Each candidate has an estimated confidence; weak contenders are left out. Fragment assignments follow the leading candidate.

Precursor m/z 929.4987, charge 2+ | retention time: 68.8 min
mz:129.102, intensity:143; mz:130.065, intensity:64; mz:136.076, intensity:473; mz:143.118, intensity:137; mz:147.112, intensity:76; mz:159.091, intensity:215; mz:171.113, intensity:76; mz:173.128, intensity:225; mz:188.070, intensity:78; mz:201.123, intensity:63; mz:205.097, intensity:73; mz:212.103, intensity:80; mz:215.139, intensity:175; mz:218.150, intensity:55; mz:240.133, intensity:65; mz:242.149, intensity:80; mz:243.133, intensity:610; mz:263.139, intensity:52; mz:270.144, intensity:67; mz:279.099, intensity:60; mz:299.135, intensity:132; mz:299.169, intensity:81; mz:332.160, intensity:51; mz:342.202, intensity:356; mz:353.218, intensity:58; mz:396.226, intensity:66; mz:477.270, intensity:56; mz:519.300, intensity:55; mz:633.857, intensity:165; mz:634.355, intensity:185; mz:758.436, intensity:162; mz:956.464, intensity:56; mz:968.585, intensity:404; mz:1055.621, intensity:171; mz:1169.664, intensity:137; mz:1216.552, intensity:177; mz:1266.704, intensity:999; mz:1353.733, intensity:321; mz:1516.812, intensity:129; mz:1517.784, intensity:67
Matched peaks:
147.11,y1
218.15,y2
758.44,y8
968.59,y10
1055.62,y11
1169.66,y12
1266.70,y13
633.86,y13(2+)
1353.73,y14
1516.81,y15
243.13,b2
342.20,b3
129.10,y1-H2O
201.12,y2-NH3
519.30,y11-H2O(2+)
215.14,a2
143.12,LG-CO internal
171.11,LG internal
212.10,PN internal
242.15,GAL internal
263.14,VY internal
299.14,SPN internal
299.17,LGGA internal
396.23,PLGGA internal
136.08,imm. Y
634.36,y13(2+) M+1
Peptide matches:
#1 LEVYSPNSPLGGALLEAK: firm, 99%
Precursor error: -3.0 ppm; Share of listed intensity explained: 80%; Backbone bonds with an ion: 10 of 17; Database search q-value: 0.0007; Precursor neutral mass: 1856.983 Da; Residues the ladder does not order: L1-E2, P9-L10, G11-E16

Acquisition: Digestion enzyme: trypsin. The instrument in this experiment was Q Exactive; ions were fragmented by HCD.